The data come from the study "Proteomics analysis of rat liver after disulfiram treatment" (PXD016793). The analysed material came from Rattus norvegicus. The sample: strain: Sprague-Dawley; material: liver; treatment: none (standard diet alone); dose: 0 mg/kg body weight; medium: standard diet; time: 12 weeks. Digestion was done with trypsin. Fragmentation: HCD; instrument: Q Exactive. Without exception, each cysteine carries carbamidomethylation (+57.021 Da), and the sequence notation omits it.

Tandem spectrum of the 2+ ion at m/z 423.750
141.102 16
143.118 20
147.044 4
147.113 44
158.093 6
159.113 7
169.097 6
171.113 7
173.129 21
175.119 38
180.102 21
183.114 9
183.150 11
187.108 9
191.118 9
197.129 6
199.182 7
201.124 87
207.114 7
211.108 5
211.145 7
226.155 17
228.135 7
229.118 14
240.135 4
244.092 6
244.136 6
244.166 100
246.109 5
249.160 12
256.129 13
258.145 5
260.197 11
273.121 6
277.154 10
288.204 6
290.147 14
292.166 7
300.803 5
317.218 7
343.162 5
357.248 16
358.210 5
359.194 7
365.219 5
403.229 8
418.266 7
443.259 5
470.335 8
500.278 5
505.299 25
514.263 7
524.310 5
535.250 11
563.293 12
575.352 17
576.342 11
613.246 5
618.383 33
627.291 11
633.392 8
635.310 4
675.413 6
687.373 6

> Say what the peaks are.
y1 at 147.113, y2 at 260.197, y3 at 317.218, y4 at 418.266, y5 at 505.299, y6 at 618.383, b2 at 229.118, b2-H2O at 211.108, a2 at 201.124, int STG at 246.109, int ISTG at 359.194

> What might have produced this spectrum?
- DLISTGIK [secure]
Likely interfering peptide: YKQDVYLLPK (3+, m/z 422.91): y2 at 244.166, b2 at 292.166, y3 at 357.248, y4 at 470.335, b4 at 535.250, y5 at 633.392